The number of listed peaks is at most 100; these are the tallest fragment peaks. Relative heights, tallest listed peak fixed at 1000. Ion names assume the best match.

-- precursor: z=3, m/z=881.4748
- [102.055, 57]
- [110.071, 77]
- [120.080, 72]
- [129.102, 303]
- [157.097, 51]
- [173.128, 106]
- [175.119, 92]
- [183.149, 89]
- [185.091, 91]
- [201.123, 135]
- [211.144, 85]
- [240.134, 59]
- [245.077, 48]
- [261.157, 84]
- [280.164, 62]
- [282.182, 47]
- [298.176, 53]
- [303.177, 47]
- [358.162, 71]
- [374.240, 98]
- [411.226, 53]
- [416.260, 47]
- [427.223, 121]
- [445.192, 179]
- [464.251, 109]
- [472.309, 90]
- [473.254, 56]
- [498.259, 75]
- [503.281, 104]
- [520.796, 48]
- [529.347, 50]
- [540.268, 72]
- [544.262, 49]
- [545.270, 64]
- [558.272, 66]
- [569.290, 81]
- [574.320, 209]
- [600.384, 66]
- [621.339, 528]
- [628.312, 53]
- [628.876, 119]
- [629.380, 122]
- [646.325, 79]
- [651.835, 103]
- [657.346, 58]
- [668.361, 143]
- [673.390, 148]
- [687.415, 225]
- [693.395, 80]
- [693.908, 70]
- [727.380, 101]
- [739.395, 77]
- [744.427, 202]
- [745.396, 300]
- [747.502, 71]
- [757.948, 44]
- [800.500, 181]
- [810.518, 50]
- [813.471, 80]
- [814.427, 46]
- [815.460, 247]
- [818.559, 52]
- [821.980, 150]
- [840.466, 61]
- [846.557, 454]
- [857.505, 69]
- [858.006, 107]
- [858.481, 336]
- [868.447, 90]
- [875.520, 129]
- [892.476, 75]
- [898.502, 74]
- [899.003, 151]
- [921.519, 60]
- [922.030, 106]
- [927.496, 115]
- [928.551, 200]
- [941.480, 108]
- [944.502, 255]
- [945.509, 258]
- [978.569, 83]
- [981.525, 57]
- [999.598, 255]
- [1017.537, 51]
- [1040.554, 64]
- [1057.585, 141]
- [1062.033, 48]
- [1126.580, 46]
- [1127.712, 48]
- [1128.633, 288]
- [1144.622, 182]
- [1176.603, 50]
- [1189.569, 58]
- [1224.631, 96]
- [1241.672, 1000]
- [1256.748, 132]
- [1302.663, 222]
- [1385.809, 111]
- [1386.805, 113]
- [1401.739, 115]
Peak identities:
| m/z | ion |
|---|---|
| 102.055 | imm E |
| 129.102 | y1-H2O |
| 157.097 | internal PS-CO |
| 173.128 | internal TV-CO |
| 185.091 | internal PS |
| 201.123 | internal TV |
| 245.077 | internal ED |
| 261.157 | y2 |
| 280.164 | internal PSL-H2O |
| 298.176 | internal PSL |
| 358.162 | internal IED |
| 374.240 | y3 |
| 445.192 | internal SIED |
| 464.251 | b9-H2O++ |
| 473.254 | b9++ |
| 498.259 | internal PSLEA |
| 503.281 | y4 |
| 520.796 | b10-H2O++ |
| 545.270 | b5 |
| 569.290 | internal PSLEAA |
| 574.320 | y5 |
| 621.339 | y12++ |
| 628.312 | b6-H2O |
| 646.325 | b6 |
| 651.835 | b12++ |
| 673.390 | y6 |
| 727.380 | b7-H2O |
| 744.427 | y7 |
| 745.396 | b7 |
| 815.460 | y8 |
| 840.466 | b8-H2O |
| 858.481 | b8 |
| 927.496 | b9-H2O |
| 941.480 | b18-NH3++ |
| 944.502 | y9 |
| 945.509 | b9 |
| 1040.554 | y10-NH3 |
| 1057.585 | y10 |
| 1126.580 | b22-NH3++ |
| 1144.622 | y11 |
| 1224.631 | y12-NH3 |
| 1241.672 | y12 |
| 1302.663 | b12 |
| 1401.739 | b13 |
Candidate: ICKEATVISIEDVPSLEAAVAELNK
Confidence: 99%
Molecular formula: C115H196N28O40S
Calculated mass: 2641.3884 Da
Precursor error: +5.3 ppm
Intensity explained: 55%
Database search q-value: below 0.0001
Neutral mass: 2641.403 Da
Residues whose order the peaks leave open: I1-A5, I10-D12, N24-K25

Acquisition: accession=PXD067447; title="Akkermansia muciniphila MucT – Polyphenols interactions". Sample organism: Akkermansia muciniphila ATCC BAA-835. Recorded for this sample: strain: MucT (ATCC BAA-835); material: cells; medium: basal medium; treatment: vehicle control; time: 12 h. Proteins were cut into peptides with trypsin. For these measurements the instrument was Orbitrap Exploris 480 and fragmentation was done by HCD.